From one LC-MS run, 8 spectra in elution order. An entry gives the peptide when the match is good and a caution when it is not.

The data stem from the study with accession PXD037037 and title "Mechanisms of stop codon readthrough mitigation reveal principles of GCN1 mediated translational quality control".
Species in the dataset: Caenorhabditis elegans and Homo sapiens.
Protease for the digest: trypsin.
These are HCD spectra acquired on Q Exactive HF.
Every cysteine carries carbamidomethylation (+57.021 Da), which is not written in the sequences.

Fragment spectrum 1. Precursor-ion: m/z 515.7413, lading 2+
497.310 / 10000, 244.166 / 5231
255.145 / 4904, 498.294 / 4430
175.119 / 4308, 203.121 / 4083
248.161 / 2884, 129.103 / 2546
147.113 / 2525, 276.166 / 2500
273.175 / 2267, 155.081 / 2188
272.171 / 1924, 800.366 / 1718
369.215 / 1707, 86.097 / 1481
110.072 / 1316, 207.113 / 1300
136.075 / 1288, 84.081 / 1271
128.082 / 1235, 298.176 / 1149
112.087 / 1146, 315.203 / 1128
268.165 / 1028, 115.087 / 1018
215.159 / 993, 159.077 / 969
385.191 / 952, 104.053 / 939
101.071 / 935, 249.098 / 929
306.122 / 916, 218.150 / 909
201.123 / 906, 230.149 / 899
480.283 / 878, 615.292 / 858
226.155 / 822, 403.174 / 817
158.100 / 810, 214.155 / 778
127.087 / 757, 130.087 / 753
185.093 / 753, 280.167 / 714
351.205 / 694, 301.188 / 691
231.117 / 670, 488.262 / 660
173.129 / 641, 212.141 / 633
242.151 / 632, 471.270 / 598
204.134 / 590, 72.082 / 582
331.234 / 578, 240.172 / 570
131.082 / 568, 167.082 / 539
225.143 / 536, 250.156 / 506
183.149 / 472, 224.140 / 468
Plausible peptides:
  MVGQSHDTR - 0.45
  other - 0.55
Peak annotations: 72.08 Imm-V, 101.07 Imm-Q, 104.05 Imm-M, 110.07 Imm-H, 112.09 Imm-R-NH3, 175.12 y1, 203.12 a2, 231.12 b2, 276.17 y2, 615.29 y5, 800.37 y7

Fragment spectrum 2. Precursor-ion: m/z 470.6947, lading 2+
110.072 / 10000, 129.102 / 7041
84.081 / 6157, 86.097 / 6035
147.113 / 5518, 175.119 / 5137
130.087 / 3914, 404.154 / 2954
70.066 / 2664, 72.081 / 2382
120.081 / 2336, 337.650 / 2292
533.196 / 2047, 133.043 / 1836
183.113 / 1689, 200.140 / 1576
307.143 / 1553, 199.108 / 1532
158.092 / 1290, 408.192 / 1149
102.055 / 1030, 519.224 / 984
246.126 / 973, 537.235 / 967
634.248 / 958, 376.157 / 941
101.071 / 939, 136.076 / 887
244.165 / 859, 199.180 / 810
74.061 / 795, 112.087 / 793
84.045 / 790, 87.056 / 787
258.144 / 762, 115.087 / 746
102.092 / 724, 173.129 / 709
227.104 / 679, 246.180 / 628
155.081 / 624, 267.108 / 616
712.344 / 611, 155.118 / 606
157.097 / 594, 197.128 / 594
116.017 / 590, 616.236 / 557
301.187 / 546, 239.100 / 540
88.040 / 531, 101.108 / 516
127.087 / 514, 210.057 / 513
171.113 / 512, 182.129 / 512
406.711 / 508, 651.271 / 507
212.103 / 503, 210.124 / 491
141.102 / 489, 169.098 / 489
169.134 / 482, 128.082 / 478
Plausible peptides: not identified

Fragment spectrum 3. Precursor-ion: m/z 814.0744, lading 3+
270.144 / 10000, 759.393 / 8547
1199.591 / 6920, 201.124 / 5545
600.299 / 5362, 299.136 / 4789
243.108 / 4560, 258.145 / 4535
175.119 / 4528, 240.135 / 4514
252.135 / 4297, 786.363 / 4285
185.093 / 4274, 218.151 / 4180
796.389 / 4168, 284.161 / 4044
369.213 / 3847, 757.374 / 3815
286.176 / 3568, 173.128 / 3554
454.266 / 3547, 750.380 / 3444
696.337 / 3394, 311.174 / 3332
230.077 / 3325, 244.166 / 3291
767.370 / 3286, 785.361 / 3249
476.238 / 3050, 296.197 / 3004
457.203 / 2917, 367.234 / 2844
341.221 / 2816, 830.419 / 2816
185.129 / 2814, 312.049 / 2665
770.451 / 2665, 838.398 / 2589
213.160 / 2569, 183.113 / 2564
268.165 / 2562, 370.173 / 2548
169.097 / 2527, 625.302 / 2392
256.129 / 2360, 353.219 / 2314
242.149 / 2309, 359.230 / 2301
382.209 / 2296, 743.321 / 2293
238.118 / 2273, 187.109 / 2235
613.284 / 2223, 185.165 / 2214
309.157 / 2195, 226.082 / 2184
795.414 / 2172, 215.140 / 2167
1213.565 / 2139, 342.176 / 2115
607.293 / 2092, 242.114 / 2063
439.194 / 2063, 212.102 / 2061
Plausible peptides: unidentified

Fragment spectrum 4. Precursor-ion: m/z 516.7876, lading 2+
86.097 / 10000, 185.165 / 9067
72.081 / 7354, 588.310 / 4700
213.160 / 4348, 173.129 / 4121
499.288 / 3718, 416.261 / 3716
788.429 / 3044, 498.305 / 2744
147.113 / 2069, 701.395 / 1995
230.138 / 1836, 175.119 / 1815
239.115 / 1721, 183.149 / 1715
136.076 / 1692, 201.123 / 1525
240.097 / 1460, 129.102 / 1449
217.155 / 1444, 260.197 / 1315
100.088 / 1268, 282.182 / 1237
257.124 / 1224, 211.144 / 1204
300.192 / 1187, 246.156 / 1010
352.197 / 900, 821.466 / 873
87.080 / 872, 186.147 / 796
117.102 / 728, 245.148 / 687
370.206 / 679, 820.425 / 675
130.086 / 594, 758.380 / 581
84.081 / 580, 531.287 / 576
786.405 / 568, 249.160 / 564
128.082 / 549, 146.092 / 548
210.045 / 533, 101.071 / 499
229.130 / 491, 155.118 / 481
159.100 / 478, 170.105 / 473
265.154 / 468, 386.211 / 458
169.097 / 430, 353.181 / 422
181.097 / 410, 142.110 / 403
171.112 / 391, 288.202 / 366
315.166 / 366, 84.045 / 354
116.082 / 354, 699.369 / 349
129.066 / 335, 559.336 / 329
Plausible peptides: no reliable match

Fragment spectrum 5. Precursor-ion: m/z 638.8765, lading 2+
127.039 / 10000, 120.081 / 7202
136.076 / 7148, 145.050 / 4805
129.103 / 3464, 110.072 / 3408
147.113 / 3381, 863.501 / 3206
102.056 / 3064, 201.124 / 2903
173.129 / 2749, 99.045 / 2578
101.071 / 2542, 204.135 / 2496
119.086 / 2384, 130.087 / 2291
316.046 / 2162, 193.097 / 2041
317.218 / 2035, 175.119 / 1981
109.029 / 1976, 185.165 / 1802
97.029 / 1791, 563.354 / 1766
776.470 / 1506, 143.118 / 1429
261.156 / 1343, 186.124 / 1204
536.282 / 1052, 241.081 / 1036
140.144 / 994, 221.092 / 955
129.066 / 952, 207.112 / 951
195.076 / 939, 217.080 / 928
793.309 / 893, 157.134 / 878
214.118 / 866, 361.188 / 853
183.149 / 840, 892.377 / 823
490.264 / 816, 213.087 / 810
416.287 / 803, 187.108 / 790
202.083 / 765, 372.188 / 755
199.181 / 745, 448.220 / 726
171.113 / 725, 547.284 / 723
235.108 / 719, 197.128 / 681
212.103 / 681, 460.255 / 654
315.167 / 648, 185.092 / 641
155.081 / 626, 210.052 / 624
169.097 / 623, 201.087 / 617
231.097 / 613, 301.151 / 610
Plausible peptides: none found

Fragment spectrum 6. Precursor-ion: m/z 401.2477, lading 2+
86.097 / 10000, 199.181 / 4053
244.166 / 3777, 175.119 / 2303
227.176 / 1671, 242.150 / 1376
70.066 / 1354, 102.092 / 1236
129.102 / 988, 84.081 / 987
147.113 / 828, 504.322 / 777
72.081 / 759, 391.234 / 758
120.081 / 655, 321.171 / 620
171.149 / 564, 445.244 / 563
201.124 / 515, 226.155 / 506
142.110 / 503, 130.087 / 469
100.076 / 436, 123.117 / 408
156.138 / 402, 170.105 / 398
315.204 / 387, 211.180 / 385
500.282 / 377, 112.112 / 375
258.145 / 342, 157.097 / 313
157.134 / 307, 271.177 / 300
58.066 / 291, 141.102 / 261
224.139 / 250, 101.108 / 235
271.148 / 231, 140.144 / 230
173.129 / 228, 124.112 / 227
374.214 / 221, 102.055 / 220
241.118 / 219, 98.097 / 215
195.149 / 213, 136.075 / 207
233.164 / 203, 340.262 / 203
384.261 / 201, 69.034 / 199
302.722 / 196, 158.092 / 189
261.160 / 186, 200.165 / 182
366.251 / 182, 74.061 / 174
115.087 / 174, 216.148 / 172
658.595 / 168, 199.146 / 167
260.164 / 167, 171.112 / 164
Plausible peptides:
  TLPVFPK - 0.30
  TVPFLPK - 0.30
  other - 0.40
Another sequence also explains some of the peaks.
Peak annotations (best match): 70.07 Imm-P, 72.08 Imm-V, 74.06 a1, 84.08 Imm-K-NH3, 86.10 Imm-L/I, 101.11 Imm-K, 120.08 Imm-F, 129.10 y1-H2O, 130.09 y1-NH3, 147.11 y1, 226.16 y2-H2O, 244.17 y2, 374.21 y3-NH3, 391.23 y3

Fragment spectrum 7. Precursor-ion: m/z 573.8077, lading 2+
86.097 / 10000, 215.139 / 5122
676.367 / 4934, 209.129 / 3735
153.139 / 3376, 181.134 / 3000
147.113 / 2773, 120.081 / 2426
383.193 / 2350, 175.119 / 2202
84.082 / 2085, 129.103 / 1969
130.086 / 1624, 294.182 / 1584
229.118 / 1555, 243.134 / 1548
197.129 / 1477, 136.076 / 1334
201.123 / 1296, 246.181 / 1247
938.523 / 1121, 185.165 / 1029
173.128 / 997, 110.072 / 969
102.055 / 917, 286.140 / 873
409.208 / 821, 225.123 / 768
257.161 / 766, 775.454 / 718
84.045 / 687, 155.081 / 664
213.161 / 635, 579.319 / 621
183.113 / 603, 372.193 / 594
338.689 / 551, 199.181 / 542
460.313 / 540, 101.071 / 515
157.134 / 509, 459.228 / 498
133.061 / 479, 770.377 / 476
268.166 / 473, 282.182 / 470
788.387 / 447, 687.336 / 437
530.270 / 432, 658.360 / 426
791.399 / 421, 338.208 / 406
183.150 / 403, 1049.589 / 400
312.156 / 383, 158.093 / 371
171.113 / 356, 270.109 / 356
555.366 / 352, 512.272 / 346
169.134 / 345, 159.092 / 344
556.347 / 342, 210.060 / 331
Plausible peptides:
  ELLDPGLDFK - 0.98
Calculated monoisotopic mass: 1145.5968 Da
Intensity explained: 59%
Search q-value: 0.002
Protein match: Phosphotransferase (hxk-2, Q9XU15)
Protein positions: 458-467
Peak annotations: 84.05 Imm-E-H2O, 84.08 Imm-K-NH3, 86.10 Imm-L/I, 102.06 a1, 120.08 Imm-F, 129.10 y1-H2O, 130.09 y1-NH3, 147.11 y1, 155.08 internal PG, 171.11 internal GL, 201.12 internal LD-CO, 215.14 a2, 225.12 b2-H2O, 229.12 internal LD, 243.13 b2, 268.17 internal PGL, 270.11 internal DPG, 286.14 internal GLD, 294.18 y2, 338.21 b3-H2O, 338.69 y6 2+, 383.19 internal LDPG, 409.21 y3, 579.32 y5, 658.36 y6-H2O, 676.37 y6, 791.40 y7

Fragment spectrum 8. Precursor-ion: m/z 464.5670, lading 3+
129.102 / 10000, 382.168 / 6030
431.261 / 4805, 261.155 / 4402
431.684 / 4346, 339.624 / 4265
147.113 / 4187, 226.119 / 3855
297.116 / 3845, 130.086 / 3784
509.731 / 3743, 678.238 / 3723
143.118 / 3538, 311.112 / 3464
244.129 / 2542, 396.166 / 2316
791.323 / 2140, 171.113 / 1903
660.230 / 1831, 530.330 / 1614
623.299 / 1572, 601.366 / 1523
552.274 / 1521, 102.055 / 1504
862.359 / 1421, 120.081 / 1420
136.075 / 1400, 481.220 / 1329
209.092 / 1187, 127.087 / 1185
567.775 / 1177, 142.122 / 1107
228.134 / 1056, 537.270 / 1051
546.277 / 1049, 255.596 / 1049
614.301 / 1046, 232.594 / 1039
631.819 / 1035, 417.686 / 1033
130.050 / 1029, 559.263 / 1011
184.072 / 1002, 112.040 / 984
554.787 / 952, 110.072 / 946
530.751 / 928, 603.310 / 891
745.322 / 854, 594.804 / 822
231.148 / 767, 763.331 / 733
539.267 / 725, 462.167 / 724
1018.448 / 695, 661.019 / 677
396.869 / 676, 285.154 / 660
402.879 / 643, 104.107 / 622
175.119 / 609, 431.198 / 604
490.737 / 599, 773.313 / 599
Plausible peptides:
  CLESEKDGVLNK - 0.40
  other - 0.60
Peak annotations: 102.06 Imm-E, 129.10 y1-H2O, 130.09 y1-NH3, 147.11 y1, 244.13 y2-NH3, 261.16 y2, 431.68 b7 2+, 509.73 b9 2+, 530.33 y5, 623.30 b11 2+, 862.36 b7, 1018.45 b9